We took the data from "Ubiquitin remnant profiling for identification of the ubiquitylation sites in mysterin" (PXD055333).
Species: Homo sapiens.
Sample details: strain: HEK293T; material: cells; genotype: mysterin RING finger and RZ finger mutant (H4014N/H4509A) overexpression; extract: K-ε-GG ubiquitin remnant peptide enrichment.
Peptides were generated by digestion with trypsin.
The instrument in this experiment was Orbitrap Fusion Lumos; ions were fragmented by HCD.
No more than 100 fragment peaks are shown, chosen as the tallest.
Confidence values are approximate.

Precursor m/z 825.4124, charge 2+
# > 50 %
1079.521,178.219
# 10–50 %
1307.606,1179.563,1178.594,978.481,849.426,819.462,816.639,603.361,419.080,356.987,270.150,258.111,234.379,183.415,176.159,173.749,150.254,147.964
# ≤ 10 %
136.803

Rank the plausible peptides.
TLQEVTEMDSVK[+114.0429]R (firm, 99%)

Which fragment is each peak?
y8 = 1079.521 | y10 = 1307.606 | y6 = 849.426 | y9 = 1178.594 | y7 = 978.481 | y4 = 603.361

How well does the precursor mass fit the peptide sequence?
Since the calculated m/z is 825.4118, the error works out to +0.7 ppm.